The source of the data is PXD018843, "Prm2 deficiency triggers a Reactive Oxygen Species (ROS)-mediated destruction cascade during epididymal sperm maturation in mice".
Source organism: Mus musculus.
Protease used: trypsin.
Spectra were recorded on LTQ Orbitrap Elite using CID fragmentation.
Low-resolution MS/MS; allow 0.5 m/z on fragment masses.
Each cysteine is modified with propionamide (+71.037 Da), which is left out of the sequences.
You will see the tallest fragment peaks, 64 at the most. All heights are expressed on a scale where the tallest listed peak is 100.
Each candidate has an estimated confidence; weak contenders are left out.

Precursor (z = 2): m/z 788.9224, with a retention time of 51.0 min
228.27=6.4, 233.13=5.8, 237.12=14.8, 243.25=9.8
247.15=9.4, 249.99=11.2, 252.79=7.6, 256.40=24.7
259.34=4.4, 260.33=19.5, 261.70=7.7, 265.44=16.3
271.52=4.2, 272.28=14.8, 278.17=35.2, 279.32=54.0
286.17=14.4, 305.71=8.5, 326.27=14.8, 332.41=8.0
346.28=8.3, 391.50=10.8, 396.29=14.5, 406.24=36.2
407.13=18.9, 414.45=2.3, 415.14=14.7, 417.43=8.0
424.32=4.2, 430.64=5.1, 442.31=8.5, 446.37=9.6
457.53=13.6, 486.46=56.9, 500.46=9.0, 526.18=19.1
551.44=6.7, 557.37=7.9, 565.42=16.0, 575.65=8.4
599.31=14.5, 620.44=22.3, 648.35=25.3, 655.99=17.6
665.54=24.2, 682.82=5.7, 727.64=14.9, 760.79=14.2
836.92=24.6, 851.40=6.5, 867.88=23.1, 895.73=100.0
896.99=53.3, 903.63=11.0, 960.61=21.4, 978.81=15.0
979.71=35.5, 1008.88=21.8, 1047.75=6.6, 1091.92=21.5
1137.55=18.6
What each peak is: 486.46 -> y4+, 599.31 -> y5+ +I, 727.64 -> y6+ +Q, 895.73 -> y8+ +PA, 1008.88 -> y9+ +I, 278.17 -> b2+ +YN, 978.81 -> b8+, 1091.92 -> b9+ +I, 424.32 -> b3-NH3+, 551.44 -> b4-H2O+, 665.54 -> b5-NH3+, 960.61 -> b8-H2O+, 260.33 -> y2+ or b2-H2O+
Assignment: YNYQIPAQIPELK
Match confidence: 0.98
Also possible: none close
Modifications: none
Monoisotopic mass: 1575.8297 Da
Precursor mass error: +0.4 ppm
Matched intensity: 33%
Bonds covered: 6 of 12
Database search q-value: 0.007
Source protein: Testis-expressed protein 26 (Tex26, Q0VB26)
Position in protein: 180-192
Organism: Mus musculus
Neutral mass: 1575.830 Da
Stretches of unproven order: Y1-N2, Y3-Q4, P6-A7, P10-K13